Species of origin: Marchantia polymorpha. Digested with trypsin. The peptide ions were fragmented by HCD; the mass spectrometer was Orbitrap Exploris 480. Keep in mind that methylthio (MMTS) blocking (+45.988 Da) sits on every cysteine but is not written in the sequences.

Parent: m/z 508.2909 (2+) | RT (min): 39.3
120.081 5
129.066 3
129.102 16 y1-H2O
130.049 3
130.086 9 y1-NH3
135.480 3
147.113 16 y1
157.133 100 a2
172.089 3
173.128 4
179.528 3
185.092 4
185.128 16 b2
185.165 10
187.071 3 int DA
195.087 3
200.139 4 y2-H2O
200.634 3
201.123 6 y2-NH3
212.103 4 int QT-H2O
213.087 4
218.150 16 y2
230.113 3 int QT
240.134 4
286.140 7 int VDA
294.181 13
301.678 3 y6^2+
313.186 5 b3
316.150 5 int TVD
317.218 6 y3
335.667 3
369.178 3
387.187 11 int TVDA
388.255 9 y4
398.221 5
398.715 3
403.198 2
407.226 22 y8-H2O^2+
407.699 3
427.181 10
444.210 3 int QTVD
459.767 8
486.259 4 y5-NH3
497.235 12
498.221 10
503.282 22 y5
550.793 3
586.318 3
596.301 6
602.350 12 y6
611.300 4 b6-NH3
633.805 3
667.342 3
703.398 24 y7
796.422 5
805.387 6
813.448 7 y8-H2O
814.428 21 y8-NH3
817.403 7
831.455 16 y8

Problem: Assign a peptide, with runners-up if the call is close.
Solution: AIQTVDAVAK
Confidence: high, 99%
Other possibilities: none in contention

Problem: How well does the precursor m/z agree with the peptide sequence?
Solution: m/z (calc) = 508.2928; error = -3.7 ppm.

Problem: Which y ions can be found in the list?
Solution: y1, y2, y3, y4, y5, y6, y7 and y8.

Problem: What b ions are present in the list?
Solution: b2 and b3.

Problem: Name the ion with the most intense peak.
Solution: Peak m/z 157.133 -> a2: the first 2 residues (AI), charge 1+, minus CO.